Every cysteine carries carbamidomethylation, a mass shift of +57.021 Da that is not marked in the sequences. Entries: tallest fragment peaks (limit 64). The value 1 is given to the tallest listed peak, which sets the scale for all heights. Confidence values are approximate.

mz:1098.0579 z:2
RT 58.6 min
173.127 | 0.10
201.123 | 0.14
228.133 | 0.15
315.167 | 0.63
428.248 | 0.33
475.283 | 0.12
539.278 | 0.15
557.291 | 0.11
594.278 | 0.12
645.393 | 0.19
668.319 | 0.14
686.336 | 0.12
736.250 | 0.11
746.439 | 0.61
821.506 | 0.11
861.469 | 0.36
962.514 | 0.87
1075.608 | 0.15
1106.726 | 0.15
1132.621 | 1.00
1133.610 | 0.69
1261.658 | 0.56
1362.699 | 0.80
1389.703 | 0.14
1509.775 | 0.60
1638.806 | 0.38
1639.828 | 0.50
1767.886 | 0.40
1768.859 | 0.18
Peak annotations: y4 at 475.283; y6 at 645.393; y7 at 746.439; y8 at 861.469; y9 at 962.514; y10 at 1075.608; y11 at 1132.621; y12 at 1261.658; y13 at 1362.699; y14 at 1509.775; y15 at 1638.806; y16 at 1767.886; b2 at 201.123; b3 at 315.167; b4 at 428.248; b5 at 557.291; b6 at 686.336; b5-H2O at 539.278; b6-H2O at 668.319; a2 at 173.127; LN internal at 228.133
Best candidate: SLNLEEFTEGITDTGLNLTK
Confidence: 99%
Formula: C95H155N23O36 | Monoisotopic mass: 2194.1005 Da | Error: +0.3 ppm | Share of listed intensity explained: 80% | Measured neutral mass: 2194.101 Da | Stretches of unproven order: S1-L2, G15-L16, N17-K20

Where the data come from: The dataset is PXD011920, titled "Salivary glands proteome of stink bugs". Comparative proteomics of salivary glands from two phytophagous stink bugs, the invasive brown marmorated stink bug and the native southern green stink bug, to characterise salivary proteins potentially involved in plant-insect interactions. Salivary glands were dissected from mature females of each species and analysed by LC-MS/MS. Sample details: material: salivary glands (mature females); extract: soluble protein, trypsin digest. Protein digestion was performed with trypsin. Measurements were performed with Q Exactive Plus as the instrument.